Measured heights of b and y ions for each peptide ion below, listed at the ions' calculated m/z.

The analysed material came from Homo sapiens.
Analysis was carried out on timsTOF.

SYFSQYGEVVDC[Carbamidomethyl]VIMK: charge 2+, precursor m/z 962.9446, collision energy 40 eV
251.103 560 b2
278.153 433 y2
391.237 759 y3
398.171 586 b3
485.203 637 b4
490.306 377 y4
613.262 530 b5
650.336 632 y5
765.363 918 y6
776.325 306 b6
833.346 285 b7
864.432 999 y7
962.389 352 b8
963.500 597 y8
1061.457 357 b9
1092.543 331 y9
1149.564 729 y10
1160.526 209 b10
1275.553 311 b11
1312.628 556 y11
1440.686 255 y12
1527.718 127 y13
1647.736 153 b14

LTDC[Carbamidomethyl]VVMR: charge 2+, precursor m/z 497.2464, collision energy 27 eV
306.159 303 y2
405.228 491 y3
504.296 417 y4
664.327 337 y5
779.354 999 y6
880.402 817 y7

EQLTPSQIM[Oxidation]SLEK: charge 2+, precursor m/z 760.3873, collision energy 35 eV
258.108 928 b2
371.193 757 b3
389.239 757 y3
472.240 999 b4
569.293 313 b5
623.307 262 y5
656.325 585 b6
864.450 959 y7
1048.534 605 y9
1149.582 464 y10
1262.666 535 y11

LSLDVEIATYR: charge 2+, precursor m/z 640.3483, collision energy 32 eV
429.234 672 b4
510.267 434 y4
528.303 578 b5
623.351 427 y5
657.345 452 b6
752.394 879 y6
770.429 163 b7
851.462 999 y7
966.489 402 y8
1079.573 232 y9
1166.605 157 y10

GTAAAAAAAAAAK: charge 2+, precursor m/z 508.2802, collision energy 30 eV
301.151 566 b4
360.224 388 y4
431.261 579 y5
502.298 560 y6
573.336 999 y7
585.299 471 b8
644.373 796 y8
715.410 617 y9
786.447 153 y10
857.484 375 y11

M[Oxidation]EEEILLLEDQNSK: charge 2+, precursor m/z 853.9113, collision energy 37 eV
348.188 734 y3
406.128 787 b3
476.246 515 y4
535.170 303 b4
591.273 976 y5
648.255 855 b5
720.316 568 y6
761.339 870 b6
833.400 598 y7
874.423 999 b7
946.484 605 y8
987.507 469 b8
1059.568 628 y9
1116.549 76 b9
1172.652 189 y10
1231.576 500 b10
1301.695 583 y11
1430.737 439 y12
1473.678 568 b12

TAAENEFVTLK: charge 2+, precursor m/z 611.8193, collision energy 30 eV
361.245 570 y3
373.172 666 b4
460.313 160 y4
607.381 999 y5
736.424 519 y6
763.326 295 b7
850.467 903 y7
862.394 538 b8
963.442 410 b9
979.509 423 y8
1050.547 916 y9
1121.584 320 y10